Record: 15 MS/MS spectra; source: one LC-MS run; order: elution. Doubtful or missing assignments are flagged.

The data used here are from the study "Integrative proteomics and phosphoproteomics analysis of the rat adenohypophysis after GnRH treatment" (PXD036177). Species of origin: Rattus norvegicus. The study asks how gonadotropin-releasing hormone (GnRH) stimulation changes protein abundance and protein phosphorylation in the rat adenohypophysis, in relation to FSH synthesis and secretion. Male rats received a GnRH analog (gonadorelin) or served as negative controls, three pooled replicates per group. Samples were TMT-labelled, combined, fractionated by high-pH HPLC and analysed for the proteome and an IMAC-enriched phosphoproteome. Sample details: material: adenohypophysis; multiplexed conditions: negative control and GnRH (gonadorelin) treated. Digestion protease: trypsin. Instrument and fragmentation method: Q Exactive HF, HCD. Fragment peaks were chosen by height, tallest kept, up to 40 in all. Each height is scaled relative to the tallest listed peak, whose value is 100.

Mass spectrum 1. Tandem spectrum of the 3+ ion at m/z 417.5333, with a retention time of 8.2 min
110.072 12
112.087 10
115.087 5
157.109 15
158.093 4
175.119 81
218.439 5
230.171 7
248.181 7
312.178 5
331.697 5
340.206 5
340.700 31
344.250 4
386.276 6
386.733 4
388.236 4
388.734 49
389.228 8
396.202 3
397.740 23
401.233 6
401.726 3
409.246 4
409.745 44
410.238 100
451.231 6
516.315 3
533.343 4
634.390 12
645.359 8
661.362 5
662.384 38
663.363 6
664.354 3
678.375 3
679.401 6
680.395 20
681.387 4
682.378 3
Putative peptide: (tmt)-SC(cam)SDM(ox)LHR - 0.90
Chemical formula: C46[13C]4H84N15[15N]O17S2
Error: +2.7 ppm
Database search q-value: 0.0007
Source protein: Integrator complex subunit 10 (Ints10, A0ABK0M081)
Taxon: Rattus norvegicus
Order not fixed by the main ion series: S1-L6
Peak identities:
110.072 → H immonium
112.087 → R-NH3 immonium
157.109 → y1-H2O+
158.093 → y1-NH3+
175.119 → y1+
230.171 → tag ion
312.178 → y2+
396.202 → p-CH4SO+++

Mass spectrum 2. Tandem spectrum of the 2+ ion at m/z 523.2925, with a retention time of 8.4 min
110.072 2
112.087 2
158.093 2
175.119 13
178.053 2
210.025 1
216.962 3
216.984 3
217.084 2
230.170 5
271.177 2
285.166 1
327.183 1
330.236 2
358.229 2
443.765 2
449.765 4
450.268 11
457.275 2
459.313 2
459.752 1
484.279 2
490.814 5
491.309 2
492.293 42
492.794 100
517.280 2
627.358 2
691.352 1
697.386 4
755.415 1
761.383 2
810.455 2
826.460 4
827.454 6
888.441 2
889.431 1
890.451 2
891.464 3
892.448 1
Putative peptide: (tmt)-ASQHFAR - 0.90
Chemical formula: C43[13C]4H73N14[15N]O12
Error: +3.5 ppm
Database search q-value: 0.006
Order not fixed by the main ion series: A1-H4, F5-A6
Peak identities:
110.072 → H immonium
112.087 → R-NH3 immonium
158.093 → y1-NH3+
175.119 → y1+
230.170 → tag ion
327.183 → b4++

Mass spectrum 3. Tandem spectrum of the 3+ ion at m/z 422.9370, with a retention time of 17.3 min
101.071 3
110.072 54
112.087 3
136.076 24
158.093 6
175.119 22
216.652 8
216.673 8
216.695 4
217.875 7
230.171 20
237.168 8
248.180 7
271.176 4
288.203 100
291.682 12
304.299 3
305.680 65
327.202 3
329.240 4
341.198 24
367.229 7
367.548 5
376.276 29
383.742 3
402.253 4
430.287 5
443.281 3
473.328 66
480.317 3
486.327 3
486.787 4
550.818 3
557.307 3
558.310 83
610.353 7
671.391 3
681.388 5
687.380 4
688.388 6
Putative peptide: (tmt)-TAAHAIPK(tmt) - 0.99
Chemical formula: C52[13C]8H101N13[15N]2O14
Error: +2.4 ppm
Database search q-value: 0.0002
Order not fixed by the main ion series: T1-A2, A3-H4
Peak identities:
110.072 → H immonium
230.171 → tag ion
237.168 → y2++
305.680 → b4++
341.198 → b5++
376.276 → y1+
402.253 → b2+
473.328 → y2+
610.353 → b4+
681.388 → b5+

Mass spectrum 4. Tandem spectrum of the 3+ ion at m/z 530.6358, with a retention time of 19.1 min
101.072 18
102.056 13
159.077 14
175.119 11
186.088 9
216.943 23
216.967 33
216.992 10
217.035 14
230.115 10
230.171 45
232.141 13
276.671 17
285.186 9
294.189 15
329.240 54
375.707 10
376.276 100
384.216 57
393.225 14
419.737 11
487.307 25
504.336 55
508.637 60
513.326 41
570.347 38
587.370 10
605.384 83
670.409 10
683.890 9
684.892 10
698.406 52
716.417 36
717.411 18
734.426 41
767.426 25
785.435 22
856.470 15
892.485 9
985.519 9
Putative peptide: (tmt)-VPSGQSAETQK(tmt) - 0.99
Chemical formula: C62[13C]8H118N16[15N]2O23
Error: +1.8 ppm
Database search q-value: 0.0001
Source protein: N-alpha-acetyltransferase 50 (Naa50, A0A8I5ZQ10)
Taxon: Rattus norvegicus
Order not fixed by the main ion series: P2-S3
Peak identities:
101.072 → Q immonium
102.056 → E immonium
159.077 → internal SA
186.088 → internal GQ
230.115 → internal TQ
230.171 → tag ion
294.189 → y3-H2O++
329.240 → b1+
376.276 → y1+
487.307 → y2-NH3+
504.336 → y2+
513.326 → b3+
570.347 → b4+
587.370 → y3-H2O+
605.384 → y3+
670.409 → a5+
698.406 → b5+
716.417 → y4-H2O+
734.426 → y4+
767.426 → b6-H2O+
785.435 → b6+
856.470 → b7+
985.519 → b8+

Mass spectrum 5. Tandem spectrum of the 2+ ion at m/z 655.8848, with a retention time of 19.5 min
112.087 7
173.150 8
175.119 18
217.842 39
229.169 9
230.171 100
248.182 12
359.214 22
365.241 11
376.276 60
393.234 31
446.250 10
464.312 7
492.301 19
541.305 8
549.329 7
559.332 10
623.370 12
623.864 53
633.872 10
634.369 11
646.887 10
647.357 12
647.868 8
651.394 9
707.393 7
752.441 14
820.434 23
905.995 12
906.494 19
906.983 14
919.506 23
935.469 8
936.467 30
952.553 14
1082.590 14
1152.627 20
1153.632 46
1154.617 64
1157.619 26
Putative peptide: (tmt)-ESITSSTK(tmt) - 0.99
Chemical formula: C50[13C]8H101N11[15N]2O20
Error: +4.2 ppm
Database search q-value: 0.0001
Source protein: DmX-like protein 1 (Dmxl1, A0A8I5ZU67)
Taxon: Rattus norvegicus
Order not fixed by the main ion series: S5-T7
Peak identities:
230.171 → tag ion
359.214 → b1+
376.276 → y1+
446.250 → b2+
559.332 → b3+
634.369 → y4-NH3+
646.887 → p-H2O++
647.357 → p-NH3++
651.394 → y4+
752.441 → y5+
952.553 → y7+

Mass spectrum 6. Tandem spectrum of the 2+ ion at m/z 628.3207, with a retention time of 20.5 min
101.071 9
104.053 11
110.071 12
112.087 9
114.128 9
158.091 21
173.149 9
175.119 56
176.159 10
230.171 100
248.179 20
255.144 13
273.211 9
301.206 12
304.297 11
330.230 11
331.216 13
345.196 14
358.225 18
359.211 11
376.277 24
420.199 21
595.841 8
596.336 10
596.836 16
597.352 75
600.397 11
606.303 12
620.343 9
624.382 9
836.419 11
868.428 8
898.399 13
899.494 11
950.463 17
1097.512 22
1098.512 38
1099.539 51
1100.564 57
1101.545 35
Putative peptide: (tmt)-QTTFEGGMR - 0.98
Chemical formula: C50[13C]4H87N14[15N]O17S
Error: +3.1 ppm
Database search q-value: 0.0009
Source protein: N-acetylgalactosamine-6-sulfatase (Galns, Q32KJ6)
Taxon: Rattus norvegicus
Order not fixed by the main ion series: T2-E5
Peak identities:
101.071 → Q immonium
104.053 → M immonium
112.087 → R-NH3 immonium
158.091 → y1-NH3+
175.119 → y1+
330.230 → a1+
358.225 → b1+
420.199 → y4+
836.419 → b5+
898.399 → y8+
950.463 → b7+

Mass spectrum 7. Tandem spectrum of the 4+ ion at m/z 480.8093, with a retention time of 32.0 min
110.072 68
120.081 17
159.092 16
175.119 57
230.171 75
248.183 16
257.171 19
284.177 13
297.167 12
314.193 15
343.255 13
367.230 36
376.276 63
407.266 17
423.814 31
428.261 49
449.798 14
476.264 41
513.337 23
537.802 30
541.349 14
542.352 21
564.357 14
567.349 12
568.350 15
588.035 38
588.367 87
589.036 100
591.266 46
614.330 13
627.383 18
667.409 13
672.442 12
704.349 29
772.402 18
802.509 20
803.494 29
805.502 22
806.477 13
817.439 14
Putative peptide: (tmt)-K(tmt)AWDDLK(tmt)K(tmt) - 0.90
Chemical formula: C78[13C]16H154N16[15N]4O21
Error: +3.4 ppm
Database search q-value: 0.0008
Source protein: F-box only protein 3 (Fbxo3, D4ABP9)
Taxon: Rattus norvegicus
Order not fixed by the main ion series: A2-D5, L6-K7
Peak identities:
159.092 → W immonium
230.171 → tag ion
376.276 → y1+
423.814 → y3++
537.802 → b5++
667.409 → y7++

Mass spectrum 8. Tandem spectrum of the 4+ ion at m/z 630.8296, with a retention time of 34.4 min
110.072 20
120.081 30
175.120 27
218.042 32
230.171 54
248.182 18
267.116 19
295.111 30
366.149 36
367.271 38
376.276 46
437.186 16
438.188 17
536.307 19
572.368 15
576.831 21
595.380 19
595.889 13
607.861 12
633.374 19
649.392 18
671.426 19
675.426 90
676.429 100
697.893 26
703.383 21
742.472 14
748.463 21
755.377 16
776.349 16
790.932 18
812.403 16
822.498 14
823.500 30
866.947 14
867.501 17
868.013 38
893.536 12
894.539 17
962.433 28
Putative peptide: (tmt)-K(tmt)IEC(cam)YLEADQGPANNPSR - 0.90
Chemical formula: C102[13C]8H176N28[15N]2O35S
Error: +1.9 ppm
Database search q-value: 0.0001
Source protein: Centrosomal protein of 41 kDa (Cep41, Q4KM37)
Taxon: Rattus norvegicus
Order not fixed by the main ion series: K1-Y5, A8-D9, P12-S17
Peak identities:
175.120 → y1+
230.171 → tag ion
576.831 → b5++
633.374 → b6++
697.893 → b7++
755.377 → y7+
790.932 → b9++
812.403 → y8+

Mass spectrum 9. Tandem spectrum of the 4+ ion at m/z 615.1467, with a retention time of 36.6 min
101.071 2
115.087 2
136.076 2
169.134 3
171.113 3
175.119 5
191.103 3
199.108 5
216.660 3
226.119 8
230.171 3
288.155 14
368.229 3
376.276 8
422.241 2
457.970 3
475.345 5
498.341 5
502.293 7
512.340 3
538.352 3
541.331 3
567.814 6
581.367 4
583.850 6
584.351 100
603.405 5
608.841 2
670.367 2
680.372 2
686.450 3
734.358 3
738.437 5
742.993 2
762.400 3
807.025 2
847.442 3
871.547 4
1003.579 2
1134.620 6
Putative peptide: (tmt)-K(tmt)K(tmt)VEAQLQELQVK(tmt) - 0.99
Chemical formula: C100[13C]16H201N23[15N]4O29
Error: +3.1 ppm
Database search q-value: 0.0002
Source protein: Myosin-9 (Myh9, Q62812)
Taxon: Rattus norvegicus
Order not fixed by the main ion series: K1-Q6
Peak identities:
101.071 → Q immonium
230.171 → tag ion
376.276 → y1+
457.970 → b6+++
475.345 → y2+
538.352 → b8+++
581.367 → b9+++
603.405 → y3+
686.450 → b6++
742.993 → b7++
807.025 → b8++
871.547 → b9++

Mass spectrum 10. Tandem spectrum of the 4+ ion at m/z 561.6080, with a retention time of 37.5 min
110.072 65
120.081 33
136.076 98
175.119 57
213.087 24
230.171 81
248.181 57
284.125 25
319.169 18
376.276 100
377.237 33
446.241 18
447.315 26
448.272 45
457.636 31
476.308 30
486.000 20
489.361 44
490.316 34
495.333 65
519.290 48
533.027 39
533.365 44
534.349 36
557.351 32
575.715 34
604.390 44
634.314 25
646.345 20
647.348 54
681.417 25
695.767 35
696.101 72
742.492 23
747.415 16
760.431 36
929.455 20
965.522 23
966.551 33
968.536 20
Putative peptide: (tmt)-K(tmt)SEK(tmt)PLILQSLGSR - 0.90
Chemical formula: C92[13C]12H182N23[15N]3O27
Error: +2.1 ppm
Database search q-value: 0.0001
Source protein: CD2-associated protein (Cd2ap, F1LRS8)
Taxon: Rattus norvegicus
Order not fixed by the main ion series: K1-L6, S10-L11, G12-S13
Peak identities:
175.119 → y1+
230.171 → tag ion
319.169 → y3+
457.636 → b6+++
495.333 → b7+++
519.290 → y5+
533.027 → b8+++
533.365 → b8+++ isotope
557.351 → p-NH3++++
575.715 → b9+++
647.348 → y6+
742.492 → b7++
760.431 → y7+

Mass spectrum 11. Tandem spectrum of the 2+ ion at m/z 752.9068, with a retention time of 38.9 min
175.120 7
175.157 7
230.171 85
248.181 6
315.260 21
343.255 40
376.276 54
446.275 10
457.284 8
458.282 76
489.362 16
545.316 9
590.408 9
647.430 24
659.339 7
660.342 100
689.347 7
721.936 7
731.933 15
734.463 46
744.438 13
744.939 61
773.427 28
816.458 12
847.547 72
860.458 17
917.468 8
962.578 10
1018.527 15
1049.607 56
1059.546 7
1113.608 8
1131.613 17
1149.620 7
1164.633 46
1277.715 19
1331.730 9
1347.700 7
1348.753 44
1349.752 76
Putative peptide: (tmt)-NIMLDQDITGR - 0.85; or another sequence or form - 0.15
Chemical formula: C60[13C]4H110N17[15N]O21S
Error: +4.8 ppm
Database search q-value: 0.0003
Order not fixed by the main ion series: N1-M3, L4-D5, Q6-D7, I8-G10
Peak identities:
175.120 → y1+
230.171 → tag ion
446.275 → y4+
689.347 → y6+
816.458 → b5+
917.468 → y8+
1059.546 → b7+

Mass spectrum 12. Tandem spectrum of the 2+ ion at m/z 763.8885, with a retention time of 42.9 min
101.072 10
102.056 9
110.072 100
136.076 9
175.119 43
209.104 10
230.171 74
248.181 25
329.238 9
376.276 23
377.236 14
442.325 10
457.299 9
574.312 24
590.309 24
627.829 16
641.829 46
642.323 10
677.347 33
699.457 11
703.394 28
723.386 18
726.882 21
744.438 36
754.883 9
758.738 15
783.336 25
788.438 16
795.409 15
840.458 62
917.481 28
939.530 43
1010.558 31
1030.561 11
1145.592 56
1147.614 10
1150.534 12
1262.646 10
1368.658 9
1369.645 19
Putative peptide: (tmt)-FC(cam)MDGVQTALR - 0.90
Chemical formula: C62[13C]4H108N17[15N]O19S2
Error: +2.6 ppm
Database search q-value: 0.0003
Source protein: Conserved oligomeric Golgi complex subunit 4 (Cog4, A6IZ72)
Taxon: Rattus norvegicus
Order not fixed by the main ion series: C2-D4, G5-L10
Peak identities:
101.072 → Q immonium
175.119 → y1+
230.171 → tag ion
377.236 → b1+
744.438 → y7+
754.883 → p-H2O++
783.336 → b4+
1150.534 → y10+
Probable co-eluting peptide: (tmt)-AGVTTEEIDHAVHLAC(cam)IAR (3+), giving b3+ 457.299, y5+ 590.309, y6+ 703.394, b6+ 788.438, b7+ 917.481, y9+ 1010.558, b8+ 1030.561, b9+ 1145.592, y10+ 1147.614, y11+ 1262.646

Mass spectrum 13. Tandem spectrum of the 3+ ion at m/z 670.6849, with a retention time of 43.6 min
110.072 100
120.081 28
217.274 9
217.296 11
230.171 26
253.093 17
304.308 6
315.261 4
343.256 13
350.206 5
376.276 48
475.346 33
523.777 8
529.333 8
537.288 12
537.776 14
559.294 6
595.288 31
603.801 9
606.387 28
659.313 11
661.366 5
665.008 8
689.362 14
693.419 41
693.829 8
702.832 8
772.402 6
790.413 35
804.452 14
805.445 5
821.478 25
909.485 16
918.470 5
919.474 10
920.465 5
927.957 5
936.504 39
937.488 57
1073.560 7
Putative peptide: (tmt)-LWC(cam)TFHDQSMVK(tmt) - 0.99
Chemical formula: C85[13C]8H142N20[15N]2O23S2
Error: +3.0 ppm
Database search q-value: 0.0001
Order not fixed by the main ion series: none
Peak identities:
110.072 → H immonium
120.081 → F immonium
230.171 → tag ion
253.093 → internal HD
315.261 → a1+
343.256 → b1+
376.276 → y1+
475.346 → y2+
529.333 → b2+
537.288 → y7++
537.776 → b6++
595.288 → b7++
606.387 → y3+
659.313 → b8++
661.366 → a3+
665.008 → p-NH3+++
689.362 → b3+
693.419 → y4+
693.829 → b9-H2O++
702.832 → b9++
772.402 → b4-H2O+
790.413 → b4+
804.452 → y5-NH3+
821.478 → y5+
909.485 → a5+
919.474 → b5-H2O+
936.504 → y6+
937.488 → b5+
1073.560 → y7+

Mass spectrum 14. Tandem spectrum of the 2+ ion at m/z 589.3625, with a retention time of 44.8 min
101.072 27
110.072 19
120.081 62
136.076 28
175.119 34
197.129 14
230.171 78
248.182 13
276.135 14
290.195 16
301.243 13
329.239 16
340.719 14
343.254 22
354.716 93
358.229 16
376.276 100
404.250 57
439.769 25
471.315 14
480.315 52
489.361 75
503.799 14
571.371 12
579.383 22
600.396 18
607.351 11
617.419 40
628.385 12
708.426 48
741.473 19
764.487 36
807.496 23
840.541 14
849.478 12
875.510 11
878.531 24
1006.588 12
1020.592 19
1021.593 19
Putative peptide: (tmt)-VLEGLVYR - 0.90
Chemical formula: C52[13C]4H93N12[15N]O14
Error: +3.0 ppm
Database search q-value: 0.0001
Order not fixed by the main ion series: L2-E3
Peak identities:
136.076 → Y immonium
175.119 → y1+
230.171 → tag ion
301.243 → a1+
329.239 → b1+
571.371 → b3+
600.396 → a4+
607.351 → y5+
628.385 → b4+
741.473 → b5+
840.541 → b6+
849.478 → y7+

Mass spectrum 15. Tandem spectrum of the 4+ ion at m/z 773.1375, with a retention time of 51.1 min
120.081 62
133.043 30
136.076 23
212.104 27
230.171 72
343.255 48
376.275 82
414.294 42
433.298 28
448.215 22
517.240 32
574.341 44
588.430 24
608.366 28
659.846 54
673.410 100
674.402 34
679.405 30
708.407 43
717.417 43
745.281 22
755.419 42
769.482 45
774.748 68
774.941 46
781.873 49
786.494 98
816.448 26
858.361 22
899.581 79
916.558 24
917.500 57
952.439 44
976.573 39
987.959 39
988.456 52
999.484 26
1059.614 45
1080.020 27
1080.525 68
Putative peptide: (tmt)-GTSVVLIC(cam)PQDGM(ox)EAIPNPFVQQQDT - 0.60; or another sequence or form - 0.40
Peak identities:
120.081 → F immonium
133.043 → C(cam) immonium
230.171 → tag ion
574.341 → b4+
673.410 → b5+
786.494 → b6+
899.581 → b7+
1059.614 → b8+